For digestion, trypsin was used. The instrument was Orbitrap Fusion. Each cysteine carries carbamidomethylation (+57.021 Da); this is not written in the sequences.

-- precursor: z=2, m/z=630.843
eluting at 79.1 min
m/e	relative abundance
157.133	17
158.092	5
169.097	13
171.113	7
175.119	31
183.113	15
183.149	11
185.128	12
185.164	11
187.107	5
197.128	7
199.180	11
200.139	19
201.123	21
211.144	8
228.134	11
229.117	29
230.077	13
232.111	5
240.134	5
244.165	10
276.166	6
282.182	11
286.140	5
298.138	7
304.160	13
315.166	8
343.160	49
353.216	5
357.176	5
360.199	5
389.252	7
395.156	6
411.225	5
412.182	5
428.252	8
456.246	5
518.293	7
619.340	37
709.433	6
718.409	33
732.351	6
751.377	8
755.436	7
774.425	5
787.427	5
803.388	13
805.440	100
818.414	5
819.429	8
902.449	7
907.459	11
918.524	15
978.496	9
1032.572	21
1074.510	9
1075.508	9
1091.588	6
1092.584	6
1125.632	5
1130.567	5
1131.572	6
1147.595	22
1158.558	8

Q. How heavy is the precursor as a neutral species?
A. Multiplying (m/z − 1.00728) by 2 gives a neutral mass of 1259.671 Da.

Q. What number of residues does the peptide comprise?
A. 11 amino acid residues.

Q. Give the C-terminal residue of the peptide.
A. Arginine, R.

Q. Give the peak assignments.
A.
175.119	y1 +R
276.166	y2 +T
389.252	y3 +I
518.293	y4 +E
619.340	y5 +T
718.409	y6 +V
805.440	y7 +S
918.524	y8 +L
1032.572	y9 +N
1147.595	y10 +D
229.117	b2 +ID
343.160	b3 +N
456.246	b4 +L
158.092	y1-NH3
787.427	y7-H2O
1130.567	y10-NH3
201.123	a2
315.166	a3
428.252	a4
169.097	internal SV-H2O
187.107	internal SV
200.139	internal NL-CO
228.134	internal NL
230.077	internal DN
1131.572	y10-NH3 M+1

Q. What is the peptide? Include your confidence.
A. IDNLSVTEITR
P(correct): 99%

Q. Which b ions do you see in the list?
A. b2, b3 and b4.